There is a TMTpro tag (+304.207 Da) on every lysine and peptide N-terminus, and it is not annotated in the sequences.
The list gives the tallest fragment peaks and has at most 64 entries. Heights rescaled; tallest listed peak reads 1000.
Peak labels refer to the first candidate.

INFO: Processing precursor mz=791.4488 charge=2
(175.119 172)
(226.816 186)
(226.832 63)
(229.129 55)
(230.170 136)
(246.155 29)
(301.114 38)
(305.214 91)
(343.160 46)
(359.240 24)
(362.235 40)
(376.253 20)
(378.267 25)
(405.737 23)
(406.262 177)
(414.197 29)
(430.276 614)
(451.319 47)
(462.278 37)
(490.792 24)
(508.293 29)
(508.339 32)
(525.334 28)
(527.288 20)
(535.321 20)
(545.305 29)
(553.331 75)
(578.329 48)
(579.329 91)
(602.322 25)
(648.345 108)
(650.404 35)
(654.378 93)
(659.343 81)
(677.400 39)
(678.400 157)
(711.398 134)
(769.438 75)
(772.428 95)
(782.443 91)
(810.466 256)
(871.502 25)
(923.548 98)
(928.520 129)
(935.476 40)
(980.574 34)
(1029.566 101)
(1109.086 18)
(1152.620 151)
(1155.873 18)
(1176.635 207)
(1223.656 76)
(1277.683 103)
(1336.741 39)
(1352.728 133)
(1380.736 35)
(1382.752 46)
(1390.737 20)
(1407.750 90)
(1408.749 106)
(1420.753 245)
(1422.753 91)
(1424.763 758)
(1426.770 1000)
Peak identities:
175.119 → y1+ +R
246.155 → y2+ +A
359.240 → y3+ +I
430.276 → y4+ +A
545.305 → y5+ +D
602.322 → y6+ +G
659.343 → y7+ +G
772.428 → y8+ +L
871.502 → y9+ +V
928.520 → y10+ +G
1029.566 → y11+ +T
1176.635 → y12+ +F
406.262 → b1+ +T
553.331 → b2+ +F
654.378 → b3+ +T
711.398 → b4+ +G
810.466 → b5+ +V
923.548 → b6+ +L
980.574 → b7+ +G
1152.620 → b9+ +GD
1223.656 → b10+ +A
1336.741 → b11+ +I
229.129 → y2-NH3+
527.288 → y5-H2O+
535.321 → b2-H2O+
378.267 → a1+
525.334 → a2+
782.443 → parent-H2O++
301.114 → int. GGDA
343.160 → int. LGGD
305.214 → tag ion
Best match: TFTGVLGGDAIAR 99%
Modifications: only the fixed ones
Chemical formula: C64[13C]7H117N17[15N]2O21
Bonds covered: 12 of 12
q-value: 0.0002

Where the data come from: Proteolytic enzyme: trypsin. The mass spectrometer was Orbitrap Fusion Lumos.